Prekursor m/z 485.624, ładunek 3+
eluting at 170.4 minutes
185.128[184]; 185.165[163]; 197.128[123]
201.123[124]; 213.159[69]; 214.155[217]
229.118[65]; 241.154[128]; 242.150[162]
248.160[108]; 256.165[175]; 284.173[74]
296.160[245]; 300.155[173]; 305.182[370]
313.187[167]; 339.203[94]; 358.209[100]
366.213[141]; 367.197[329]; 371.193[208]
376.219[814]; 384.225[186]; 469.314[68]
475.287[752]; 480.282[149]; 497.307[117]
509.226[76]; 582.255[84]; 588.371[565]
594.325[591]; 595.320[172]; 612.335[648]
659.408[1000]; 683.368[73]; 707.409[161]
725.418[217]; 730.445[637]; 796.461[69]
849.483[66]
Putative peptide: QIAALDIAALVAGTK (very strong, 99%)
Formula: C65H115N17O20
Theoretical neutral mass: 1453.8504 Da
Explained intensity: 92%
Bonds covered: 12 of 14
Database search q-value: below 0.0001
Species: Chlorobaculum tepidum
Observed mass: 1453.850 Da
Ions assigned: 185.128 IA internal, 185.165 LV-CO internal, 201.123 LD-CO internal, 213.159 LV internal, 214.155 a2, 229.118 LD internal, 242.150 b2, 248.160 y2, 256.165 IAA internal, 296.160 b3-NH3, 300.155 ALD internal, 305.182 y3, 313.187 b3, 358.209 y4-H2O, 366.213 b4-H2O, 367.197 b4-NH3, 371.193 AALD internal, 376.219 y4, 384.225 b4, 469.314 a5, 475.287 y5, 480.282 b5-NH3, 497.307 b5, 588.371 y6, 594.325 b6-H2O, 612.335 b6, 659.408 y7, 707.409 b7-H2O, 725.418 b7, 730.445 y8, 796.461 b8, 849.483 b9-H2O

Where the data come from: The sample comes from Chlorobaculum tepidum TLS. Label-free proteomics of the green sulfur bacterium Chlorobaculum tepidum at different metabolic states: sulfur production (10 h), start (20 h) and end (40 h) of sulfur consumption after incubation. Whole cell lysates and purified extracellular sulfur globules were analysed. Recorded for this sample: material: whole cell lysate; time: 20 hours post incubation. Proteins were proteolysed with trypsin. The method of fragmentation was HCD.